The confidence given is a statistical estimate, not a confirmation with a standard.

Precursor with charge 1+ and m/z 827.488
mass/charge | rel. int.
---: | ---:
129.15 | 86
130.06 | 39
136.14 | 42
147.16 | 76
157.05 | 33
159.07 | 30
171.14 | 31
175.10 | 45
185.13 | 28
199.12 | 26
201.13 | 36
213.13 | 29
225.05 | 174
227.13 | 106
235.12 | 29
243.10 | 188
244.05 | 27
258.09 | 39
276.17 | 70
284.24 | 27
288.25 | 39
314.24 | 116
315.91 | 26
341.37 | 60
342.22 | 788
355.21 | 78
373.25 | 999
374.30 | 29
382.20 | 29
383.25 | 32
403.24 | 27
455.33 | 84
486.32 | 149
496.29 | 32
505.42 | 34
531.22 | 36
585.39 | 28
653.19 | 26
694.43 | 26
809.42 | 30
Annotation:
373.25: y_3 +PEK
486.32: y_4 +I
585.39: y_5 +V
243.10: b_2 +(+42.01)-SL
342.22: b_3 +V
455.33: b_4 +I
129.15: y_1-H2O
314.24: a_3
374.30: y_3 isotope
Putative IDs: {"(+42.01)-SLVIPEK": "99%"}
Modified residues: acetylation on the N-terminus | Elemental formula: C38H66N8O12 | Explained intensity: 64% | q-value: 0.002 | Protein match: Small ribosomal subunit protein uS13 (RPS18, P62269) | Measured neutral mass: 826.481 Da | Order not fixed by the main ion series: S1-L2, P5-K7

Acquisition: Sample species: Homo sapiens. Recorded for this sample: material: cells; treatment: mock; extract: anti-V5 immunoprecipitation, in-gel tryptic digest; method: nanoLC-MS/MS, Orbitrap Fusion. Enzyme: trypsin. The data were collected using HCD fragmentation. Fragment m/z values are accurate only to about 0.5.